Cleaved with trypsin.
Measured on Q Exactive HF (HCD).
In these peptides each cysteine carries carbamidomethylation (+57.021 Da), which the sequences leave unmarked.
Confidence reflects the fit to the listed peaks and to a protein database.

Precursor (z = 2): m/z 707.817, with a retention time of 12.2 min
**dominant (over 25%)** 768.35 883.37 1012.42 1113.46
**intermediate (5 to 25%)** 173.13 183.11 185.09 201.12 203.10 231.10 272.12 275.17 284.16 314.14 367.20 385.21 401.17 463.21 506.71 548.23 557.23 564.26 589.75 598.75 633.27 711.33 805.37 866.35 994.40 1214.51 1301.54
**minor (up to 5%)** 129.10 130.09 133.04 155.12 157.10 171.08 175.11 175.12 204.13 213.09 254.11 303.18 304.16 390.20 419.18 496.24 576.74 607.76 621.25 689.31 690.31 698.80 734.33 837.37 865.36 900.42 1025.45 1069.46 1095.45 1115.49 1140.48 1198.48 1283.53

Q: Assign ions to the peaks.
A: 175.12 is y1 +R, 303.18 is y2 +Q, 463.21 is y3 +C, 564.26 is y4 +T, 711.33 is y5 +F, 768.35 is y6 +G, 883.37 is y7 +N(+0.98), 1012.42 is y8 +E, 506.71 is y8++, 1113.46 is y9 +T, 557.23 is y9++, 1214.51 is y10 +T, 607.76 is y10++, 1301.54 is y11 +S, 201.12 is b2 +IS, 865.36 is y7-H2O, 866.35 is y7-NH3, 994.40 is y8-H2O, 548.23 is y9-H2O++, 598.75 is y10-H2O++, 1283.53 is y11-H2O, 183.11 is b2-H2O, 284.16 is b3-H2O, 385.21 is b4-H2O, 173.13 is a2, 175.11 is TT-CO internal, 185.09 is TT-H2O internal, 203.10 is TT internal, 213.09 is TE-H2O internal, 231.10 is TE internal, 419.18 is STTE internal, 133.04 is imm. C(cam)

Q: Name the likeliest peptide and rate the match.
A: ISTTEN(+0.98)GFTCQR
How sure: very high
Other contenders: nothing close

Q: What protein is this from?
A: Uncharacterized protein (F2P81_024494, A0A6A4RZW0), residues 456 to 467 (not unique: other genes encoding it, 2).

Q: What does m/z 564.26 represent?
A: That's y4 at m/z 564.26, in other words the last 4 residues (TCQR), charge 1+.

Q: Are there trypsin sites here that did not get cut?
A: No missed sites.